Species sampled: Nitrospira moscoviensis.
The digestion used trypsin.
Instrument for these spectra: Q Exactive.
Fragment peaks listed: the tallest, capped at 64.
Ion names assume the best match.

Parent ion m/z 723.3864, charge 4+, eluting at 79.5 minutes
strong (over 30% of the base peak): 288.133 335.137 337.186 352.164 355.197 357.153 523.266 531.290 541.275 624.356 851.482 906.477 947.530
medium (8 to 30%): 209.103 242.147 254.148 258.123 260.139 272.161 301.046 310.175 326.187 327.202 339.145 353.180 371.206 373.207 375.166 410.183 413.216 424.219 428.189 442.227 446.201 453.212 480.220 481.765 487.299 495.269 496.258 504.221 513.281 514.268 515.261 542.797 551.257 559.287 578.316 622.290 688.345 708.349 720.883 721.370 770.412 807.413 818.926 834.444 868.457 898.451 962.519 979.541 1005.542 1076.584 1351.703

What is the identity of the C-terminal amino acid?
R (arginine).

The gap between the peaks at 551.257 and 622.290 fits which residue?
That is a gap of 71.033, so it matches alanine (A) (residue mass 71.037).

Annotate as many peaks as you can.
| m/z | ion |
|---|---|
| 487.299 | y4 |
| 624.356 | y5 +H |
| 851.482 | y7 +QV |
| 979.541 | y8 +Q |
| 1351.703 | y12 |
| 818.926 | y15++ +GEV |
| 868.457 | y16++ +V |
| 480.220 | b5 |
| 551.257 | b6 +A |
| 622.290 | b7 +A |
| 721.370 | b8 +V |
| 834.444 | b9 +L |
| 947.530 | b10 +L |
| 542.797 | b11++ +H |
| 578.316 | b12++ +A |
| 720.883 | b15++ +VGE |
| 770.412 | b16++ +V |
| 962.519 | y8-NH3 |
| 481.765 | y8-NH3++ |
| 531.290 | y9-NH3++ |
| 1076.584 | y20-H2O++ |
| 242.147 | AAV internal |

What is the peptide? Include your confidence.
GGVEHAAVLLHAVGEVGESVQQVHNVVR - 0.99

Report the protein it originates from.
DUF948 domain-containing protein (NITMOv2_3431, A0A0K2GFT8), residues 70 to 97.

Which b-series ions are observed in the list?
b5, b6, b7, b8, b9, b10, b11, b12, b15 and b16.